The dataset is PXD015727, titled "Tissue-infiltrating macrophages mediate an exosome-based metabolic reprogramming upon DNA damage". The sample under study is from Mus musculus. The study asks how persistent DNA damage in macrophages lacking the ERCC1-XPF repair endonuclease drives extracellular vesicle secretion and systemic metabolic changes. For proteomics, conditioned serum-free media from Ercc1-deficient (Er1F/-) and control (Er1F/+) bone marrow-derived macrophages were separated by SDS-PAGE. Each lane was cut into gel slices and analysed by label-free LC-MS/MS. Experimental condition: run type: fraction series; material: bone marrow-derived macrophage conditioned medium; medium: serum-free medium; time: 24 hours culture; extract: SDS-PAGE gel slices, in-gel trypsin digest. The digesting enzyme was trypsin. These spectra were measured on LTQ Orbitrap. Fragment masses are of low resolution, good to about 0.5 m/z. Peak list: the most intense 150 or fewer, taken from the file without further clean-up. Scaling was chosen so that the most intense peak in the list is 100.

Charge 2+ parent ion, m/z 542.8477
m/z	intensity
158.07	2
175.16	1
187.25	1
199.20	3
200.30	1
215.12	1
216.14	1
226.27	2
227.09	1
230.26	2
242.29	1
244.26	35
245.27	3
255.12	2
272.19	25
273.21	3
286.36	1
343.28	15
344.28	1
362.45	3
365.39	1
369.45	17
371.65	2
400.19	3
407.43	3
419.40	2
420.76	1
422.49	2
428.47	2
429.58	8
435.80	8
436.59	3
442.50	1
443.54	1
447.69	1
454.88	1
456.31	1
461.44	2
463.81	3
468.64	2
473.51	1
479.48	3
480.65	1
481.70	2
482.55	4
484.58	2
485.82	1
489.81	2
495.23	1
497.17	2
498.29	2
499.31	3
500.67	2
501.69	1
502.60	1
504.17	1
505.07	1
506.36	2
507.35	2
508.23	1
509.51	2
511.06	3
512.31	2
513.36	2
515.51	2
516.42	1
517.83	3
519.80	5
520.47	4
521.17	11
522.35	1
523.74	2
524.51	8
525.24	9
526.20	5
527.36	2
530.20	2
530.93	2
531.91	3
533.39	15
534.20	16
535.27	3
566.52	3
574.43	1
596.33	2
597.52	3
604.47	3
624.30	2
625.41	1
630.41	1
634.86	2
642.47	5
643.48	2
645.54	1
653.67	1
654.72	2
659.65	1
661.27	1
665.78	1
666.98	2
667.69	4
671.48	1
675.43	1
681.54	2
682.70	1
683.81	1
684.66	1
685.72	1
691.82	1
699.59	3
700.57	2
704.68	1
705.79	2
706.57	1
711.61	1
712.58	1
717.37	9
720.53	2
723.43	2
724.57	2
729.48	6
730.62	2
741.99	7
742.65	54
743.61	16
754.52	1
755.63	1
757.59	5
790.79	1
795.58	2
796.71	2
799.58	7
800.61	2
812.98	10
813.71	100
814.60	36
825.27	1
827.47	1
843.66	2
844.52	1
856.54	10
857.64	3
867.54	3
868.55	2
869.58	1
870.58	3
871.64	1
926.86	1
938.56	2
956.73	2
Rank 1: [+57.0215]-TIAPALVSKK (0.80)
Interpreted peaks:
y3 +SKK: 362.45
y4 +V: 461.44
y7 +PAL: 742.65
y8 +A: 813.71
b2 +[+57.0215]-TI: 272.19
b3 +A: 343.28
b6 +PAL: 624.30
b9 +VSK: 938.56
y8-18: 795.58
a2: 244.26
parent-18^2+: 534.20
y7 iso1: 743.61
y8 iso1: 814.60